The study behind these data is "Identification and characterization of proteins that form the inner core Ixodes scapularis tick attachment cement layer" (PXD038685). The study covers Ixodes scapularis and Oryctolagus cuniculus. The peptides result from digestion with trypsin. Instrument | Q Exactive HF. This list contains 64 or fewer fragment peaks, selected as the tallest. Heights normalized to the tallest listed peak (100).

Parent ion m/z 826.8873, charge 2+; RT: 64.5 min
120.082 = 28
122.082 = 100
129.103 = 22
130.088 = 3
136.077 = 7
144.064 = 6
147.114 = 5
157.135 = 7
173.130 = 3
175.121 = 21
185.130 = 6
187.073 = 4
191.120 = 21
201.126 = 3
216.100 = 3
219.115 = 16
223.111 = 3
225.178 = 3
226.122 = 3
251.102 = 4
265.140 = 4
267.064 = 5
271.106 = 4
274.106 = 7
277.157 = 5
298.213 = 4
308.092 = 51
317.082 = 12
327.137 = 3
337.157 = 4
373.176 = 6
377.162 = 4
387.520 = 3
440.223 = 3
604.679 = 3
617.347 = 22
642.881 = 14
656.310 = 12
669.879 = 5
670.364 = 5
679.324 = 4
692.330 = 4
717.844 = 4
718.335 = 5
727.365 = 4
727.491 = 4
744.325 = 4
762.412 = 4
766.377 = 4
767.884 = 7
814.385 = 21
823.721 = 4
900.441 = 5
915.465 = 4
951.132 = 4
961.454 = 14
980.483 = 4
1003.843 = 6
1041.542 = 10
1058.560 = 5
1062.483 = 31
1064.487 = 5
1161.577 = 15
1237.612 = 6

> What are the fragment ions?
147.114 [y1]; 656.310 [y5]; 814.385 [y7]; 961.454 [y8]; 1062.483 [y9]; 1161.577 [y10]; 717.844 [y13^2]; 219.115 [b2]; 692.330 [b7]; 129.103 [y1-H2O]; 130.088 [y1-NH3]; 373.176 [y3-H2O]; 191.120 [a2]; 274.106 [internal SGE]; 120.082 [imm. F]

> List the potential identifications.
AFSGEVTFSAHQEDK
Reliability: 0.99
Other contenders: none found

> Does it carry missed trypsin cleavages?
Count: 0.

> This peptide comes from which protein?
Putative cystatin type 1 (A0A4D5RX94, Ixodes scapularis), residues 75 to 89; number of other genes with the same peptide: 1.

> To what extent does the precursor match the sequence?
The theoretical value, m/z 826.8812, yields a relative error of +7.4 ppm.

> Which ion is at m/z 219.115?
m/z 219.115 is assigned as b2, that is, the first 2 residues (AF), charge 1+.